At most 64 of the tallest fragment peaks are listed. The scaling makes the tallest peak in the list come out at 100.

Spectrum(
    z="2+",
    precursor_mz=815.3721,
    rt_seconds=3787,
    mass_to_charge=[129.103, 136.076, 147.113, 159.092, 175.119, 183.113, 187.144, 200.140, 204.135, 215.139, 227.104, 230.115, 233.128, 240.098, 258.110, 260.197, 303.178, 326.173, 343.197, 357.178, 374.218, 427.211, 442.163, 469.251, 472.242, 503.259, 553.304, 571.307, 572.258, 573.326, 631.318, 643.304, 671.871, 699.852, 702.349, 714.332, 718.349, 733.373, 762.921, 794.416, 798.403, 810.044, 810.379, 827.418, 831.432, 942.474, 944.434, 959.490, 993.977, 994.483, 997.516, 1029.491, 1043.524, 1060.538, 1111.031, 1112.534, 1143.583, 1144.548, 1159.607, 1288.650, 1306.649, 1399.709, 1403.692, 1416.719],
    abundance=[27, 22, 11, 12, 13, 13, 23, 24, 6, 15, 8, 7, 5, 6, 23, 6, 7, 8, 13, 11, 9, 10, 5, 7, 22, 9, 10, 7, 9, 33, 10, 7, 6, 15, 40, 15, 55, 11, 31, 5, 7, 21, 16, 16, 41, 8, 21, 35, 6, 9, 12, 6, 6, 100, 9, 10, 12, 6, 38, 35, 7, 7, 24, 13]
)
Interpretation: ESDWDGIIAC[Propionamide]HQGK, 35%
Measured neutral mass: 1628.730 Da
Identified fragments:
| m/z | ion |
|---|---|
| 129.103 | y1-H2O |
| 147.113 | y1 |
| 159.092 | immonium W |
| 204.135 | y2 |
| 469.251 | y4 |
| 643.304 | y5 |
| 714.332 | y6 |
| 810.379 | y7-NH3 |
| 827.418 | y7 |
| 997.516 | y9 |
| 1112.534 | y10 |

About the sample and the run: The sample originates from Homo sapiens. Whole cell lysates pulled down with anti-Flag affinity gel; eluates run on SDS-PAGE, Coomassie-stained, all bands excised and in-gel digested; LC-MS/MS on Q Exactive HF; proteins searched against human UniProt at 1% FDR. Sample conditions: material: cells; extract: anti-Flag immunoprecipitation. The protease used was trypsin. The spectra come from Q Exactive HF, and fragmentation was by HCD.